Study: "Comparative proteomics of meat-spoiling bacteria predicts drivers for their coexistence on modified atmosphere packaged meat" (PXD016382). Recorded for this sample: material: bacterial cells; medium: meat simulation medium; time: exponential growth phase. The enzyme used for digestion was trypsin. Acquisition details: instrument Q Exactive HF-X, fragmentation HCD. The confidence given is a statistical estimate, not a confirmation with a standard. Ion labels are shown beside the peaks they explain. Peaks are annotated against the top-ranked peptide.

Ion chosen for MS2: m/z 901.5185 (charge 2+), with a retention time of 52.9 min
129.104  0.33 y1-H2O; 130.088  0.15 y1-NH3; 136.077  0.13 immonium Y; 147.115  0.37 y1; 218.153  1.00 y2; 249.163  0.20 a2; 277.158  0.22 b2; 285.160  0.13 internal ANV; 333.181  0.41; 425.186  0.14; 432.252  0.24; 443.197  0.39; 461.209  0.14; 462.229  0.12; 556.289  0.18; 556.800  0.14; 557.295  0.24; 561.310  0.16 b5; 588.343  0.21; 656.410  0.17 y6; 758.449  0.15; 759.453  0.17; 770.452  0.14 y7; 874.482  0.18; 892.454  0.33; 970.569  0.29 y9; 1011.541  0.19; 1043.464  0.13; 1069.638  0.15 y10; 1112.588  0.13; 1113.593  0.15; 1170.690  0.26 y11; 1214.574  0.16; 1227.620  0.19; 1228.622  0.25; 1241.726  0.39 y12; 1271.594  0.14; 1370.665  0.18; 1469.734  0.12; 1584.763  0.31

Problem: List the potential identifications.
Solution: YLANVATVTVNPELVAK
Match probability: 0.99

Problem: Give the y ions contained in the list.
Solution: y1, y2, y6, y7, y9, y10, y11 and y12.

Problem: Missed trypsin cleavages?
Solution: Count: 0.

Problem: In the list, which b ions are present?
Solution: b2 and b5.